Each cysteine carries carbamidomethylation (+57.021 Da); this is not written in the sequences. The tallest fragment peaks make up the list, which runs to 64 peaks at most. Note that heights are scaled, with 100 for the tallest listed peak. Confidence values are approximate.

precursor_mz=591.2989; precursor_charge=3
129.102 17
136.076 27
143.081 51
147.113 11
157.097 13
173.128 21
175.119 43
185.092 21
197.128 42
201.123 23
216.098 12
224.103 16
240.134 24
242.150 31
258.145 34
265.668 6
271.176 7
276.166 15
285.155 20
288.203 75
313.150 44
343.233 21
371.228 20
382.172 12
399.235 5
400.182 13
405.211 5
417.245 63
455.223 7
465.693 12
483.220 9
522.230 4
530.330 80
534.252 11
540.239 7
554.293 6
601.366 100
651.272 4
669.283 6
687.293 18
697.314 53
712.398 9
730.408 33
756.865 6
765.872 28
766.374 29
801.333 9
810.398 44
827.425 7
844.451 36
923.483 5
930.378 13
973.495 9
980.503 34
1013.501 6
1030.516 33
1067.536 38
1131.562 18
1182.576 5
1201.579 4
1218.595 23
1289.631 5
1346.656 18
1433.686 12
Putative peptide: AAVPSGASTGENEALELR, high, 99%
Monoisotopic mass: 1770.8748 Da; Intensity explained: 62%; Bond coverage: 16 of 17; Measured neutral mass: 1770.875 Da; Order taken from the database: none
Marked peaks:
129.102 17 "?"
136.076 27 "?"
143.081 51 "b2"
147.113 11 "?"
157.097 13 "internal PS-CO"
173.128 21 "?"
175.119 43 "y1"
185.092 21 "internal PS"
197.128 42 "internal VP"
201.123 23 "?"
216.098 12 "internal SGA"
224.103 16 "?"
240.134 24 "?"
242.150 31 "b3"
258.145 34 "?"
265.668 6 "y4²⁺"
271.176 7 "y2-NH3"
276.166 15 "?"
285.155 20 "?"
288.203 75 "y2"
313.150 44 "internal PSGA"
343.233 21 "?"
371.228 20 "?"
382.172 12 "?"
399.235 5 "y3-H2O"
400.182 13 "internal PSGAS"
405.211 5 "?"
417.245 63 "y3"
455.223 7 "?"
465.693 12 "?"
483.220 9 "?"
522.230 4 "?"
530.330 80 "y4"
534.252 11 "?"
540.239 7 "?"
554.293 6 "b7"
601.366 100 "y5"
651.272 4 "?"
669.283 6 "?"
687.293 18 "?"
697.314 53 "?"
712.398 9 "y6-H2O"
730.408 33 "y6"
756.865 6 "y15-H2O²⁺"
765.872 28 "y15²⁺"
766.374 29 "y15²⁺ iso1"
801.333 9 "?"
810.398 44 "?"
827.425 7 "y7-NH3"
844.451 36 "y7"
923.483 5 "?"
930.378 13 "?"
973.495 9 "y8"
980.503 34 "?"
1013.501 6 "?"
1030.516 33 "y9"
1067.536 38 "?"
1131.562 18 "y10"
1182.576 5 "?"
1201.579 4 "y11-NH3"
1218.595 23 "y11"
1289.631 5 "y12"
1346.656 18 "y13"
1433.686 12 "y14"
Looks chimeric with: ISGLIYEETR/2 at m/z 590.81, with b2 201.123, b3 258.145, y2 276.166, b4 371.228, y3 405.211, y4 534.252, y5 697.314, y6 810.398, y7 923.483, y8 980.503, y9 1067.536

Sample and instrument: Digestion was done with trypsin. Tandem mass spectra were obtained on Q Exactive HF.